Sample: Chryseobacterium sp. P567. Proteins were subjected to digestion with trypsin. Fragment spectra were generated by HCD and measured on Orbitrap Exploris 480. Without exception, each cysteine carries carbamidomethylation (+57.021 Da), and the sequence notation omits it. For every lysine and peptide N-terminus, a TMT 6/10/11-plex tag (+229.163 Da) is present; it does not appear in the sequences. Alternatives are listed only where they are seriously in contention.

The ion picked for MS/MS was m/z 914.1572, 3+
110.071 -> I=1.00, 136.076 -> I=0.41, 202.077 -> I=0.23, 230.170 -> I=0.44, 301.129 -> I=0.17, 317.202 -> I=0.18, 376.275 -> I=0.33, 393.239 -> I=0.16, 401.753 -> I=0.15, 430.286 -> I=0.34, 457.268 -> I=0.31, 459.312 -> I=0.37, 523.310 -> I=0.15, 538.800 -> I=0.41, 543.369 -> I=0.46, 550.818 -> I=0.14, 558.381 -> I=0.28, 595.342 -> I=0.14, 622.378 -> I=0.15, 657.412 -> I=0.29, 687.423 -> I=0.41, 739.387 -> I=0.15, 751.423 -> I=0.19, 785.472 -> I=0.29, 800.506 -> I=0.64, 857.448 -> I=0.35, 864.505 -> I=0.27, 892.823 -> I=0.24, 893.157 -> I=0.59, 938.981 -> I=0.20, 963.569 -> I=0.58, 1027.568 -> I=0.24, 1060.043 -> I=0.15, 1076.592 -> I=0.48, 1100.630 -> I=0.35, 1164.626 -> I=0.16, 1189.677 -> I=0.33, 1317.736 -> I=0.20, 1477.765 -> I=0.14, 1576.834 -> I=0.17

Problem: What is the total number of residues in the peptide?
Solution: 18 residues.

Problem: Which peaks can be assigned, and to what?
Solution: 376.28 is y1 | 523.31 is y2 | 622.38 is y3 | 751.42 is y4 | 864.51 is y5 | 1027.57 is y6 | 1164.63 is y7 | 317.20 is b1 | 430.29 is b2 | 543.37 is b3 | 657.41 is b4 | 785.47 is b5 | 1076.59 is b7 | 1189.68 is b8 | 1317.74 is b9 | 1477.77 is b10 | 1576.83 is b11 | 857.45 is b12++ | 938.98 is b13++ | 1060.04 is b15++ | 459.31 is y2-CH4SO | 558.38 is y3-CH4SO | 687.42 is y4-CH4SO | 800.51 is y5-CH4SO | 963.57 is y6-CH4SO | 1100.63 is y7-CH4SO | 892.82 is p-CH4SO+++ | 301.13 is HY internal | 110.07 is immonium H | 136.08 is immonium Y | 230.17 is intact tag | 893.16 is p-CH4SO+++ iso1

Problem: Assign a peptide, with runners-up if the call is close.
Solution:
* SLINQQYLQCVHYLEVM(ox)K: 0.99

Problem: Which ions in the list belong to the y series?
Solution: y1, y2, y3, y4, y5, y6 and y7.

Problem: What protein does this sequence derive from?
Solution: DinB family protein (EU348_14585, A0A411DPV2, Chryseobacterium indologenes), residues 121 to 138.